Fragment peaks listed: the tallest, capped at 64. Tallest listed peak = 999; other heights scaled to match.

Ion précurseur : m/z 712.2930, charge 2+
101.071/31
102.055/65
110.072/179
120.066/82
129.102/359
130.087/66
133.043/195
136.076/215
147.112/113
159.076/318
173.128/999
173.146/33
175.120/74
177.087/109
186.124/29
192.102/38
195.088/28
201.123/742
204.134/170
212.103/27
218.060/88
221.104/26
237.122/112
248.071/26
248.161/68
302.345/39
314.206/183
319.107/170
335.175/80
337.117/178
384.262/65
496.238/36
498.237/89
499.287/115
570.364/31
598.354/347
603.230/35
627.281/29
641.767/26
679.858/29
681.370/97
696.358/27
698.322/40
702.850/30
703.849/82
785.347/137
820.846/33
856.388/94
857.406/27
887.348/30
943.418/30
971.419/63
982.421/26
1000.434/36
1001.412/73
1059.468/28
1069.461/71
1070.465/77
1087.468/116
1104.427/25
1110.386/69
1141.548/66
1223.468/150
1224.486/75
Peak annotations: y(1) at 120.066; y(2) at 177.087; y(3) at 337.117; y(10) at 1110.386; y(11) at 1223.468; b(2) at 201.123; b(3) at 314.206; b(6) at 696.358; b(7) at 856.388; b(8) at 943.418; b(9) at 1000.434; b(10) at 1087.468; y(1)-H2O at 102.055; y(2)-H2O at 159.076; y(3)-H2O at 319.107; y(11)-H2O 2+ at 603.230; b(9)-H2O at 982.421; b(10)-H2O at 1069.461; a(2) at 173.128; a(10) at 1059.468; internal-C[Carbamidomethyl]G at 218.060; internal-C[Carbamidomethyl]S at 248.071; internal-LMNH at 496.238; imm H at 110.072; imm C(cam) at 133.043; b(10)-H2O M+1 at 1070.465
Assignment: TVLMNHC[Carbamidomethyl]SGSC[Carbamidomethyl]GT, 0.99
Elemental formula: C54H90N18O21S3; Theoretical neutral mass: 1422.5690 Da; Share of listed intensity explained: 58%; Backbone bonds with an ion: 9 of 12; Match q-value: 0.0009; Species: Homo sapiens; Observed mass: 1422.571 Da; Specificity: one end was not made by the enzyme; Order not shown by the fragments: T1-V2, M4-H6

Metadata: Proteins were subjected to digestion with trypsin.